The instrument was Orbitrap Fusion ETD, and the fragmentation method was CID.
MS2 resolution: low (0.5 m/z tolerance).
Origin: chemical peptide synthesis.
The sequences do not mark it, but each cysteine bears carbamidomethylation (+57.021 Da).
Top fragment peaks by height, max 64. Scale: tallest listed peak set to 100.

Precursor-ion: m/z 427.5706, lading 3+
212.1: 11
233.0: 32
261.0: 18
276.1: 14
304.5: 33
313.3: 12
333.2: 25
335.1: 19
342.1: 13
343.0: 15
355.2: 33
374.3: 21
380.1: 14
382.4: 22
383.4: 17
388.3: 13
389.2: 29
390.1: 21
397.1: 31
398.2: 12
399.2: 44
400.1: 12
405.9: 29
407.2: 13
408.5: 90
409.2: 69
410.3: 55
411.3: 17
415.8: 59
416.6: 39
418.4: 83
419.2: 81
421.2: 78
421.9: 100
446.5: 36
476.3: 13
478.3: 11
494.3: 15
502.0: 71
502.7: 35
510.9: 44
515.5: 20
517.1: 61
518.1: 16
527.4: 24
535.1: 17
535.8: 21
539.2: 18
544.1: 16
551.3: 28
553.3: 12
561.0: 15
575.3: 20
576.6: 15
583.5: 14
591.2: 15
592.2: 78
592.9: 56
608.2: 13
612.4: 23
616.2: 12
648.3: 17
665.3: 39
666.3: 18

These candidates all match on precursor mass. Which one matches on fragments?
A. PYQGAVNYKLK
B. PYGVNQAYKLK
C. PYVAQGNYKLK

A
Tally of matched b and y ions: 14 for A, 6 for B and 9 for C.

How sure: 99%
Assignments: 233.0 a2, 261.0 b2, 333.2 y5(2+), 388.3 y3, 389.2 b3, 418.4 y7(2+), 510.9 y9(2+), 517.1 b5, 518.1 b5 13C, 551.3 y4, 592.2 y10(2+), 616.2 b6, 665.3 y5, 666.3 y5 13C